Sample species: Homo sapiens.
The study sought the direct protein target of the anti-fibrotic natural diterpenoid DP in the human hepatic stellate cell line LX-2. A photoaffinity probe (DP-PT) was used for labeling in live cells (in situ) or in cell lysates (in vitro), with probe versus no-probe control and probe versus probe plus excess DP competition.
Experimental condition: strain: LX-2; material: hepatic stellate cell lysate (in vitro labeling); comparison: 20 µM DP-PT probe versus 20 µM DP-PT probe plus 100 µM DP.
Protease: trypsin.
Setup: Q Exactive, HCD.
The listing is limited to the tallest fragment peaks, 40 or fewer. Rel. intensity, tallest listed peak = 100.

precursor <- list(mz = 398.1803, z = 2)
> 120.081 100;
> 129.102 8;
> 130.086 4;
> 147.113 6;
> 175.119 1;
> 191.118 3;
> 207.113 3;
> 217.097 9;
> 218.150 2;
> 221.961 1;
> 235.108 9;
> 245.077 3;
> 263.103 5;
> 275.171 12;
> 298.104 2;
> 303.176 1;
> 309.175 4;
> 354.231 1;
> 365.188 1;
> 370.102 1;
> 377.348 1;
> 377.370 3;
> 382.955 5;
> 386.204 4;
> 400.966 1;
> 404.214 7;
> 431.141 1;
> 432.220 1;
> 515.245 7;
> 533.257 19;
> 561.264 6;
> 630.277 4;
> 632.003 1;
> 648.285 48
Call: FDEEGAK (99%)
Modified residues: none | Calculated mass: 794.3446 Da | Precursor error: +1.8 ppm | Intensity explained: 84% | Bond coverage: 6 of 6 | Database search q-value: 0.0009
Peak annotations:
120.08  imm(F)
129.10  y1-H2O+
130.09  y1-NH3+
147.11  y1+
218.15  y2+
235.11  a2+
245.08  internal DE
263.10  b2+
275.17  y3+
386.20  y4-H2O+
404.21  y4+
431.14  internal DEEG
515.25  y5-H2O+
533.26  y5+
630.28  y6-H2O+
648.29  y6+